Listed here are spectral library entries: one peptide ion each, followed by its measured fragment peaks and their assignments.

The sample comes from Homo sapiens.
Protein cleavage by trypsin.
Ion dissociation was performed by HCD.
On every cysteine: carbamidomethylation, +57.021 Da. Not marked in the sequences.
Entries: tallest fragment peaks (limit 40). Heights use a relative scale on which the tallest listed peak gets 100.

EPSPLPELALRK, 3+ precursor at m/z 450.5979
102.055 15 a1
110.072 17
120.081 57
129.102 40 y1-H2O
130.086 14 y1-NH3
136.076 23
143.118 11
147.113 25 y1
157.097 30 internal PS-CO
173.128 34
175.119 22
181.097 59
183.149 57 internal PL-CO
185.092 33 internal PS
190.053 24
199.108 16 a2
201.123 16
209.092 63 b2-H2O
211.144 23 internal PL
227.103 23 b2
244.166 13
285.135 10
288.203 9
298.175 12 internal SPL
322.187 14
346.222 13 y9³⁺
413.761 100 y7²⁺
416.297 14 y3
470.304 17 y8²⁺
487.335 30 y4
518.830 13 y9²⁺
526.276 11
562.346 16 y10²⁺
564.310 10
597.314 12
600.419 33 y5
698.420 14
712.340 29
729.463 20 y6
826.515 90 y7
Probability correct: 0.99

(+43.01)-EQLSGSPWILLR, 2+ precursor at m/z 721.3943
120.081 26
129.066 10
129.102 10
136.076 12
143.118 9
173.056 36 b1
175.119 40 y1
190.082 9
200.067 10
201.123 10 internal LS
240.098 20
242.150 12 internal QL
243.134 8
258.109 12
273.120 8 a2
274.188 25
282.181 12
284.139 12 internal PW
288.204 11 y2
301.114 70 b2
347.135 19
401.287 19 y3
411.224 14
414.200 11 b3
512.306 8
514.373 14 y4
563.284 14
598.320 9
626.368 8 y11-H2O²⁺
678.310 17
704.294 15
797.504 45 y6
884.536 14 y7
923.550 17 y8-H2O
941.556 54 y8
962.533 24
963.536 29
1010.582 29 y9-H2O
1028.590 100 y9
1141.676 34 y10
Probability correct: 0.99